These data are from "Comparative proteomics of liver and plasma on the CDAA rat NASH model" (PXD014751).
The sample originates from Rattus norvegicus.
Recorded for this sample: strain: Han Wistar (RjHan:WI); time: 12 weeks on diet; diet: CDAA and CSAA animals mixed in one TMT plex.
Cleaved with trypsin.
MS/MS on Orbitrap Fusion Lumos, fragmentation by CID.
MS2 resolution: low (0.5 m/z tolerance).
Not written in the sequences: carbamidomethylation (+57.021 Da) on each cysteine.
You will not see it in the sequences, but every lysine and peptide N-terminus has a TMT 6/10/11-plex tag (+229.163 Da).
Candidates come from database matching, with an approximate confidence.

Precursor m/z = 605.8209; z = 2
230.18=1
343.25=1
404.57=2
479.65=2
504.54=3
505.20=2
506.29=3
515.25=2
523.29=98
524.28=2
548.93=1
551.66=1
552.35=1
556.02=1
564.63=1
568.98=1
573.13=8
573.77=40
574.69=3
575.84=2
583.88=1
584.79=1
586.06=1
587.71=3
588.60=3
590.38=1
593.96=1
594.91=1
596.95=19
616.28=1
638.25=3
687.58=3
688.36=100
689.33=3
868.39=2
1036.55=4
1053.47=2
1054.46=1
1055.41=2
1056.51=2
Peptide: LTEDPNHR
Est. probability: 0.99
Theoretical neutral mass: 1209.6305 Da
Precursor error: -2.7 ppm
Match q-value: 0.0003
Protein match: Choline dehydrogenase, mitochondrial (Chdh, Q6UPE0)
Neutral mass: 1209.627 Da
Ion assignments:
230.18=1 unknown
343.25=1 unknown
404.57=2 unknown
479.65=2 unknown
504.54=3 unknown
505.20=2 unknown
506.29=3 y4-17
515.25=2 unknown
523.29=98 y4
524.28=2 y4+i
548.93=1 unknown
551.66=1 unknown
552.35=1 unknown
556.02=1 unknown
564.63=1 unknown
568.98=1 unknown
573.13=8 b3
573.77=40 unknown
574.69=3 unknown
575.84=2 unknown
583.88=1 unknown
584.79=1 unknown
586.06=1 unknown
587.71=3 unknown
588.60=3 unknown
590.38=1 unknown
593.96=1 unknown
594.91=1 unknown
596.95=19 p-18(2+)
616.28=1 unknown
638.25=3 y5
687.58=3 unknown
688.36=100 b4
689.33=3 b4+i
868.39=2 y7
1036.55=4 b7
1053.47=2 unknown
1054.46=1 unknown
1055.41=2 unknown
1056.51=2 unknown